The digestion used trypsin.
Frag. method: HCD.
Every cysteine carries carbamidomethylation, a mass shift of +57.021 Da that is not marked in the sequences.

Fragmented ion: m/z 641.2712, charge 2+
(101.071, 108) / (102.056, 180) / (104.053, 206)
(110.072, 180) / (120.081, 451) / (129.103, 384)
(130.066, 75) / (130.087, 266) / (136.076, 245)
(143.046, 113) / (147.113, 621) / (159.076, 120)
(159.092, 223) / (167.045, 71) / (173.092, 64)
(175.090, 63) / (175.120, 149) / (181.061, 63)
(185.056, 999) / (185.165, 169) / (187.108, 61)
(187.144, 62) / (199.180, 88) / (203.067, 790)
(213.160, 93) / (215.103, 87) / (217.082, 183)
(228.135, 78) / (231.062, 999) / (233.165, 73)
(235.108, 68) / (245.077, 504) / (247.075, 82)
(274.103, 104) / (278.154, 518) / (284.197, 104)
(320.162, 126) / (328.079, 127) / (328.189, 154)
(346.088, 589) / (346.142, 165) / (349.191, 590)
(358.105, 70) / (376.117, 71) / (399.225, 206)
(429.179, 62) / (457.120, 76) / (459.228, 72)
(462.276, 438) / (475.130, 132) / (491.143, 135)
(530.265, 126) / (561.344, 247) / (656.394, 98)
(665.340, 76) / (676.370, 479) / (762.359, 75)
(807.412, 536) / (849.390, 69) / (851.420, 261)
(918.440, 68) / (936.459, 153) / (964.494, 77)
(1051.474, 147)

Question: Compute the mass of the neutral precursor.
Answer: 1280.528 Da [(m/z − 1.00728) × 2].

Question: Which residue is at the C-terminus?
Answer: Lysine, K.

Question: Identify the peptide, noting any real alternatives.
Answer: DDDEMDVLAMK [99%]

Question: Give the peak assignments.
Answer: 147.113 [y1], 278.154 [y2], 349.191 [y3], 462.276 [y4], 561.344 [y5], 676.370 [y6], 807.412 [y7], 936.459 [y8], 1051.474 [y9], 231.062 [b2], 346.088 [b3], 475.130 [b4], 129.103 [y1-18], 130.087 [y1-17], 918.440 [y8-18], 328.079 [b3-18], 457.120 [b4-18], 203.067 [a2], 185.165 [internal VL-28], 187.108 [internal DV-28], 213.160 [internal VL], 215.103 [internal DV], 217.082 [internal DE-28], 245.077 [internal DE], 247.075 [internal MD], 284.197 [internal VLA], 328.189 [internal DVL], 346.142 [internal MDV], 358.105 [internal DEM-18], 376.117 [internal DEM], 399.225 [internal DVLA], 459.228 [internal MDVL], 491.143 [internal DDEM], 102.056 [immonium E], 104.053 [immonium M]

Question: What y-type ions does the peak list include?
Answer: y1, y2, y3, y4, y5, y6, y7, y8 and y9.

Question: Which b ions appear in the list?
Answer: b2, b3 and b4.

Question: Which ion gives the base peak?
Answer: Identity of m/z 231.062: b2 - the first 2 residues (DD), charge 1+.

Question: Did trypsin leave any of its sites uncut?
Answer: No, none.